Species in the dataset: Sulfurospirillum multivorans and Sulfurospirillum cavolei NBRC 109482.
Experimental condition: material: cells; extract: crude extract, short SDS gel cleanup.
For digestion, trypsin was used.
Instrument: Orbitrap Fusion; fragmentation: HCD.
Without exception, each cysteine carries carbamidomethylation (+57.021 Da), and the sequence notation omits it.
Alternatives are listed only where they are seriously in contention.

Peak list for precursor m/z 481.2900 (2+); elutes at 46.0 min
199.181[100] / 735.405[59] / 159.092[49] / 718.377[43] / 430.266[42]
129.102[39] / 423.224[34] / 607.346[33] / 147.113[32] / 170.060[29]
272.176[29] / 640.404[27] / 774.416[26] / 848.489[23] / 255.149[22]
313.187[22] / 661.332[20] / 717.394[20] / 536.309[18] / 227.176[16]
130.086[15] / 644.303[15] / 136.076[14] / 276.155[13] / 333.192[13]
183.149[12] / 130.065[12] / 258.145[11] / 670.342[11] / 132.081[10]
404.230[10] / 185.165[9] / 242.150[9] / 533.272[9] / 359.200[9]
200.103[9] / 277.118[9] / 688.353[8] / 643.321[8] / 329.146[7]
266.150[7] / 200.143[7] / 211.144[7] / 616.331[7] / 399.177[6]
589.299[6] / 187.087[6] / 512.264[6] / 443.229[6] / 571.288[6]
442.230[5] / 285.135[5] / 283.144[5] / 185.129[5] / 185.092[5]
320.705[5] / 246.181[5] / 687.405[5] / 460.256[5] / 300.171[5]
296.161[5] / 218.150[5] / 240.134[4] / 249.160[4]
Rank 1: IIQALFEK [confident]
Monoisotopic mass: 960.5644 Da
Order not fixed by the main ion series: none
Fragment assignments: 129.102 (y1-H2O) | 130.086 (y1-NH3) | 147.113 (y1) | 185.129 (int AL) | 199.181 (a2) | 200.103 (int QA) | 227.176 (b2) | 242.150 (int IQ) | 258.145 (y2-H2O) | 276.155 (y2) | 277.118 (int FE) | 313.187 (int IQA) | 359.200 (y6-H2O^2) | 423.224 (y3) | 460.256 (int QALF) | 536.309 (y4) | 607.346 (y5) | 717.394 (y6-H2O) | 718.377 (y6-NH3) | 735.405 (y6) | 848.489 (y7)
Probably co-isolated: WLQEAWK [z=2] - 300.171 (b2) | 333.192 (y2) | 404.230 (y3) | 533.272 (y4) | 661.332 (y5) | 774.416 (y6)